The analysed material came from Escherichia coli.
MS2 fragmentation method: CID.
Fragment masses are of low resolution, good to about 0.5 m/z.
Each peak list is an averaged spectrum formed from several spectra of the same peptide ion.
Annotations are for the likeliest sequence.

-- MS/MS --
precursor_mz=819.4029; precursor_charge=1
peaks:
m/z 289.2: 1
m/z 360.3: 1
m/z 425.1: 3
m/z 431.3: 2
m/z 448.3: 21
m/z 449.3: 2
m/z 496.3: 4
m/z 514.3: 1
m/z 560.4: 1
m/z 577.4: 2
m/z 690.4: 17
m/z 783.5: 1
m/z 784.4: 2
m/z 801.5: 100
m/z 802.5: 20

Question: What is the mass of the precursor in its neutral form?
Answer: By the relation M = (m/z − 1.00728) × 1, M is 818.396 Da.

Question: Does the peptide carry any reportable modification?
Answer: None.

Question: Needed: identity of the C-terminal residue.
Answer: Arginine (R).

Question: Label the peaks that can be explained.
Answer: y4 at 448.3 | y6 +LE at 690.4 | b4-18 at 425.1 | b5-18 at 496.3 | precursor-18 at 801.5 | y4 iso1 at 449.3

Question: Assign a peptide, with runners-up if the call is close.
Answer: {"ELEAAMR": "very high, 99%"}

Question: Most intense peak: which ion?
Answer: m/z 801.5: precursor-18, the whole peptide after loss of water.